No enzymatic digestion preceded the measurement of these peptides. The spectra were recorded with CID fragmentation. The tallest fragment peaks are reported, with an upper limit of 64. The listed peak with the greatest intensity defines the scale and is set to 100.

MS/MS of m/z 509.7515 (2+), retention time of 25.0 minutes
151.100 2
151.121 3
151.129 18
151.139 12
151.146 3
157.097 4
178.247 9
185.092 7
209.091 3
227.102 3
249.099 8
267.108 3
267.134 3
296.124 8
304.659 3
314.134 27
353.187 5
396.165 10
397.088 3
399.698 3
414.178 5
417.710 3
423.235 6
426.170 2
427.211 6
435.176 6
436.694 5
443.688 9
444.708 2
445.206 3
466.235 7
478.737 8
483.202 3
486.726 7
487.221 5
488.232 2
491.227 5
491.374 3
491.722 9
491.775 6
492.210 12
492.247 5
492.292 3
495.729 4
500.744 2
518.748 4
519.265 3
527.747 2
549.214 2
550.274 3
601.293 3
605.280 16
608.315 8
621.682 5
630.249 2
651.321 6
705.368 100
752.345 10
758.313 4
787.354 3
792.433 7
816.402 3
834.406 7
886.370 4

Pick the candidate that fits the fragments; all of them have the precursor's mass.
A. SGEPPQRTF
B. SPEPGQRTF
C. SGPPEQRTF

B
The matched b and y ions number 4 for A, 12 for B and 4 for C.

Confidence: confident, 99%
Matched peaks:
  157.097 a2
  185.092 b2
  209.091 internal PE-H2O
  227.102 internal PE
  267.134 y2
  296.124 b3-H2O
  304.659 y5(2+)
  314.134 b3
  353.187 y6(2+)
  417.710 y7(2+)
  423.235 y3
  427.211 b8(2+)
  466.235 y8(2+)
  500.744 precursor-H2O(2+)
  608.315 y5
  705.368 y6
  816.402 y7-H2O
  834.406 y7